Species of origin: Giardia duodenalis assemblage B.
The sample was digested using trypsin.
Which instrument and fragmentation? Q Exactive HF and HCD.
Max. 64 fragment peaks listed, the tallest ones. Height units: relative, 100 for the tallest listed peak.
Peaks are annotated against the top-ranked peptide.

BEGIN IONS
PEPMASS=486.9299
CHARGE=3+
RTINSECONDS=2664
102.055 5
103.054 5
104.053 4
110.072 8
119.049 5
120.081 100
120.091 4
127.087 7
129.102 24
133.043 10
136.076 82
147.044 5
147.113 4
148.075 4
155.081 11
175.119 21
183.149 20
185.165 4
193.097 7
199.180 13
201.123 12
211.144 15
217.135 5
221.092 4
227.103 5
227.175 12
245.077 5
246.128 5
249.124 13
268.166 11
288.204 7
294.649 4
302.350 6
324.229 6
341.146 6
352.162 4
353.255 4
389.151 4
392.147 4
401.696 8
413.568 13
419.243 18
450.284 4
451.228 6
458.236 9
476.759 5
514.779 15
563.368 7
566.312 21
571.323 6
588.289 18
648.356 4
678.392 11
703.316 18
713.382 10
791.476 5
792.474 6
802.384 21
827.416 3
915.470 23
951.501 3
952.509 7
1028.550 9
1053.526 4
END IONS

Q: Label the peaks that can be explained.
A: y1 at 175.119 | y3 at 451.228 | y4 at 588.289 | y4(2+) at 294.649 | y5 at 703.316 | y5(2+) at 352.162 | y6 at 802.384 | y6(2+) at 401.696 | y7 at 915.470 | y7(2+) at 458.236 | y8 at 1028.550 | y8(2+) at 514.779 | y9(2+) at 571.323 | y10(3+) at 413.568 | y11(2+) at 648.356 | b2 at 221.092 | a2 at 193.097 | internal-GP-28 at 127.087 | internal-GP at 155.081 | internal-PL-28 at 183.149 | internal-LL-28 at 199.180 | internal-PL at 211.144 | internal-LL at 227.175 | internal-GPL at 268.166 | internal-PLL at 324.229 | immonium E at 102.055 | immonium H at 110.072 | immonium F at 120.081 | immonium Y at 136.076

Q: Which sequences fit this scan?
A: YGPLLLVDHFER
Match confidence: 99%
Apparently also in the isolation window: FEDLC(cam)IDLFRK, charge 3, m/z 485.92; its peaks: y1 at 147.113 | b3 at 392.147 | y3 at 450.284 | y4 at 563.368 | y5 at 678.392 | y6 at 791.476